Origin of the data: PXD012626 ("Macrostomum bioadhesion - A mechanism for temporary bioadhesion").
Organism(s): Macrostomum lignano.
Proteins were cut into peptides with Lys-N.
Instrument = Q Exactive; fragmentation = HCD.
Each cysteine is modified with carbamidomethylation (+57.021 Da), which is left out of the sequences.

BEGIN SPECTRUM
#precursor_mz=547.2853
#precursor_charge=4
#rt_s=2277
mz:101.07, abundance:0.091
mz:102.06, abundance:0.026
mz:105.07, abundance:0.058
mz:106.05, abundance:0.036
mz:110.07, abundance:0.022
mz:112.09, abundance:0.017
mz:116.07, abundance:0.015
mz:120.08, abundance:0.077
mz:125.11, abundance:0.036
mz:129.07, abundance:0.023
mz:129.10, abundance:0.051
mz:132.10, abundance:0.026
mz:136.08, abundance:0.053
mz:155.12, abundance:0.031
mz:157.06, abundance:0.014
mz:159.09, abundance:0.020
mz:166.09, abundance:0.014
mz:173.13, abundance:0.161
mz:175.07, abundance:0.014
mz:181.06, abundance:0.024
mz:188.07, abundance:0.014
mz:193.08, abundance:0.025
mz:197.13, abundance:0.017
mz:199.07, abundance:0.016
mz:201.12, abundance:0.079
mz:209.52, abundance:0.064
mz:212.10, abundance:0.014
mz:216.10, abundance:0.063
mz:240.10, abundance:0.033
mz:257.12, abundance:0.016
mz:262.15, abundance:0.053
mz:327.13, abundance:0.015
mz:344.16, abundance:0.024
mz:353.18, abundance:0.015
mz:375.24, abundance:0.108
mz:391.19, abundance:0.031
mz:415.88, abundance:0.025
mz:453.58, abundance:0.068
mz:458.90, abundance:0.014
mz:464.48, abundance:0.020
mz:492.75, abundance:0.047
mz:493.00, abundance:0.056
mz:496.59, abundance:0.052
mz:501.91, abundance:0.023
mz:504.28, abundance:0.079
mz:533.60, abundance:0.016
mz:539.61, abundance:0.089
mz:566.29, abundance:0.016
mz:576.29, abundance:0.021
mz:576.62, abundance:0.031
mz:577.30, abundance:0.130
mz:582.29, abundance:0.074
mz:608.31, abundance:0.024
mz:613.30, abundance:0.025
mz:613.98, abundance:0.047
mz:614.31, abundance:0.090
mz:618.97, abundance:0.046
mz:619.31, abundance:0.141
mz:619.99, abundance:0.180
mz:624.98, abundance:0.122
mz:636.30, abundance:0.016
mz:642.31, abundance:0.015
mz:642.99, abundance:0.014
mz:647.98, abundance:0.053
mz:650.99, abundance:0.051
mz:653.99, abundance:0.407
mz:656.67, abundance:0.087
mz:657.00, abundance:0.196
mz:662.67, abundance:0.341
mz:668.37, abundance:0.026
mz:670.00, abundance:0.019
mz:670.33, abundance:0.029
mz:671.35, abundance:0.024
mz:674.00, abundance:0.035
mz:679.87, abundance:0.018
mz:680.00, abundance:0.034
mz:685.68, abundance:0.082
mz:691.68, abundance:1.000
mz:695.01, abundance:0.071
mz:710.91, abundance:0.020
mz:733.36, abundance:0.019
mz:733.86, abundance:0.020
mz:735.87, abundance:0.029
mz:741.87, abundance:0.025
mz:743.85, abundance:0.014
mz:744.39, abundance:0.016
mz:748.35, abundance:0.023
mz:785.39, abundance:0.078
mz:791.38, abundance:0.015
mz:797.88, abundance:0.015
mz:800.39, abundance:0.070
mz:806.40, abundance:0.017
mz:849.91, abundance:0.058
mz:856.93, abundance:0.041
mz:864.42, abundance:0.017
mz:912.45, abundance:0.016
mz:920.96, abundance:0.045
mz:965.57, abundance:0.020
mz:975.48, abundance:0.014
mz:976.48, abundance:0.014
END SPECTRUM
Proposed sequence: LSQQLEEARRNLEDESRL (high)
Modified residues: none | Calculated mass: 2185.1087 Da | Intensity explained: 52% | Precursor neutral mass: 2185.112 Da | Specificity: one end was not made by the enzyme | Order taken from the database: A8-R9, N11-L12, S16-R17
Identified fragments: 132.10 [y1+] | 375.24 [y3+] | 504.28 [y4+] | 619.31 [y5+] | 748.35 [y6+] | 975.48 [y8+] | 566.29 [y9++] | 679.87 [y11++] | 453.58 [y11+++] | 744.39 [y12++] | 496.59 [y12+++] | 539.61 [y13+++] | 577.30 [y14+++] | 619.99 [y15+++] | 662.67 [y16+++] | 691.68 [y17+++] | 201.12 [b2+] | 685.68 [b17+++] | 671.35 [y11-NH3++] | 735.87 [y12-NH3++] | 800.39 [y13-NH3++] | 856.93 [y14-NH3++] | 920.96 [y15-NH3++] | 173.13 [a2+] | 216.10 [internal-SQ] | 257.12 [internal-QQ] | 344.16 [internal-SQQ] | 101.07 [imm(Q)] | 102.06 [imm(E)] | 112.09 [imm(R-NH3)] | 976.48 [y8+ M+1]